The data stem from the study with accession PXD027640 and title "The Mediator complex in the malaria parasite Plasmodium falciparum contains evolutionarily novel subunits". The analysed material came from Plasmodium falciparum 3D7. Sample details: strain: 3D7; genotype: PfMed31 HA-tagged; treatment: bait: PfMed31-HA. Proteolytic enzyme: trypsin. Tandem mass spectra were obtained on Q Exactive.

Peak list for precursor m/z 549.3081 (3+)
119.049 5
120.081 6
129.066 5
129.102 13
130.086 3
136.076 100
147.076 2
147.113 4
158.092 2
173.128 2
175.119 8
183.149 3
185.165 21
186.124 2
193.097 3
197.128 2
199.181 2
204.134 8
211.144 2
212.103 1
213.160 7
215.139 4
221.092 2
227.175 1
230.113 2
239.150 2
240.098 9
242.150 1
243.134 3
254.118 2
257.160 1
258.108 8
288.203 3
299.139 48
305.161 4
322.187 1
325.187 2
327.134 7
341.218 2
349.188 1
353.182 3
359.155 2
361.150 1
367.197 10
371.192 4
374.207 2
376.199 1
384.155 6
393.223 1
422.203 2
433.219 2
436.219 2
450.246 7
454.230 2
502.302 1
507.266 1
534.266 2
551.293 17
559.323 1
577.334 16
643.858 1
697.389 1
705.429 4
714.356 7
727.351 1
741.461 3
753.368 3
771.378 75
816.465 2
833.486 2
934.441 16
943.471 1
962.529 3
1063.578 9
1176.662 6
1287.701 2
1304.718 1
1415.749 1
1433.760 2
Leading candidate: no reliable match